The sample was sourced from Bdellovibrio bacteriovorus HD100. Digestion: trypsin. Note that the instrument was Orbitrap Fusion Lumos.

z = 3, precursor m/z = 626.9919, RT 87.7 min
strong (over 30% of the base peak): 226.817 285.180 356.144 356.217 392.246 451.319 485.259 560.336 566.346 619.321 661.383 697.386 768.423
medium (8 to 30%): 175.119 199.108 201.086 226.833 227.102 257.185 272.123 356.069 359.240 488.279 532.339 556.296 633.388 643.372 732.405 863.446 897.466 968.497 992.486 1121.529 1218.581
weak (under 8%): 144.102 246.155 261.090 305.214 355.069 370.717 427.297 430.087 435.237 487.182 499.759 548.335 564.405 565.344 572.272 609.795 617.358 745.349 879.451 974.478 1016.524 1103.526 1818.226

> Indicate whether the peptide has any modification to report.
Yes. What should be reported: a TMTpro tag on the N-terminus.

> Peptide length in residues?
Number of residues: 14.

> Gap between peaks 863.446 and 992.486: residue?
For a gap of 129.040, the match is glutamate (E), with residue mass 129.043.

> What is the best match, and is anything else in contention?
#1 [+304.2071]-SPATPEEMLMEIAR 0.99

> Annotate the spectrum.
175.119 y1 +R; 246.155 y2 +A; 359.240 y3 +I; 488.279 y4 +E; 619.321 y5 +M; 732.405 y6 +L; 863.446 y7 +M; 992.486 y8 +E; 1121.529 y9 +E; 1218.581 y10 +P; 609.795 y10 2+; 392.246 b1 +[+304.2071]-S; 560.336 b3 +PA; 661.383 b4 +T; 1016.524 b7 +PEE; 974.478 y8-H2O; 1103.526 y9-H2O; 643.372 b4-H2O; 532.339 a3; 633.388 a4; 356.144 int(PEE); 487.182 int(PEEM); 305.214 intact tag

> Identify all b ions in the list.
b1, b3, b4 and b7.

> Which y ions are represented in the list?
y1, y2, y3, y4, y5, y6, y7, y8, y9 and y10.

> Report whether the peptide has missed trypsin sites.
Missed sites: 0.

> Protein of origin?
Xanthine dehydrogenase, C-terminal subunit (xdhB, Q6MJY2), residues 760 to 773.